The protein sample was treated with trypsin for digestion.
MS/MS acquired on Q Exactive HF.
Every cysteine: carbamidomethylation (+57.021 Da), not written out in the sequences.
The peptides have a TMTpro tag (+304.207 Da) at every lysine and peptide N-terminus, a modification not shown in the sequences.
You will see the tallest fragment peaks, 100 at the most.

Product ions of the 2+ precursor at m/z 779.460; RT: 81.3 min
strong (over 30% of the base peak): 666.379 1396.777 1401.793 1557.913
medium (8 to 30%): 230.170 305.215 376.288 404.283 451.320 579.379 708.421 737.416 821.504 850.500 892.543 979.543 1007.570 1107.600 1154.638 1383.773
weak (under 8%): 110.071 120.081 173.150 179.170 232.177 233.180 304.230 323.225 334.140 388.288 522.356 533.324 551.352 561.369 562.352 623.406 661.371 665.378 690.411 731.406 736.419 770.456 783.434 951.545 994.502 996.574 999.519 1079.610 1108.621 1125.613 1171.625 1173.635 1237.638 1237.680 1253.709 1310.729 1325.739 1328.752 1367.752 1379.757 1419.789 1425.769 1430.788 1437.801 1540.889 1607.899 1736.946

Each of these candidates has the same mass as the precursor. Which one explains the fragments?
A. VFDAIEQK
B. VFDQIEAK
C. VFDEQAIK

Candidate A.

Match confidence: 99%
What each peak is: 120.081 -> immonium F | 305.215 -> tag ion | 334.140 -> int. FDA | 376.288 -> a1+ | 404.283 -> b1+ | 451.320 -> y1+ | 551.352 -> b2+ | 561.369 -> y2-H2O+ | 562.352 -> y2-NH3+ | 579.379 -> y2+ | 666.379 -> b3+ | 690.411 -> y3-H2O+ | 708.421 -> y3+ | 737.416 -> b4+ | 770.456 -> parent-H2O++ | 821.504 -> y4+ | 850.500 -> b5+ | 892.543 -> y5+ | 951.545 -> a6+ | 979.543 -> b6+ | 1007.570 -> y6+ | 1079.610 -> a7+ | 1107.600 -> b7+ | 1154.638 -> y7+ | 1557.913 -> parent+